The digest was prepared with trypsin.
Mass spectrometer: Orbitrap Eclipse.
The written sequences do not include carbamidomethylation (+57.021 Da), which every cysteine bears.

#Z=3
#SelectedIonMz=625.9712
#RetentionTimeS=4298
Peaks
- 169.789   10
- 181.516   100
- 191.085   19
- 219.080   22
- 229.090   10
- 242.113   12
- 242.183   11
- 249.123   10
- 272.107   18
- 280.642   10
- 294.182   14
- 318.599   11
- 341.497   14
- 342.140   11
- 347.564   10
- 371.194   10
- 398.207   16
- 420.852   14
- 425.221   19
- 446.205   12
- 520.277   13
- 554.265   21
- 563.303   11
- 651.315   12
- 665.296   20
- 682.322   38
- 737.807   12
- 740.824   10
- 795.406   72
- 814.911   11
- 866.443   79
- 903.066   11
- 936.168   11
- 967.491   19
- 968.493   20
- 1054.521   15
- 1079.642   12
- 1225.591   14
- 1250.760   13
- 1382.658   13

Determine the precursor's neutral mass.
It comes to 1874.892 Da, via (m/z − 1.00728) × 3.

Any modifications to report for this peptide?
None.

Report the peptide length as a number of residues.
17 residues long.

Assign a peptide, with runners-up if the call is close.
MSATFIGNSTAIQEMFK (99%)

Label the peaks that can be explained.
y2 294.182; y3 425.221; y4 554.265; y5 682.322; y6 795.406; y6++ 398.207; y7 866.443; y8 967.491; y9 1054.521; y11 1225.591; b2 219.080; b6 651.315; y5-NH3 665.296; b3-H2O 272.107; a2 191.085; int. TF 249.123; int. IQE 371.194; y8 iso1 968.493

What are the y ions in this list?
y2, y3, y4, y5, y6, y7, y8, y9 and y11.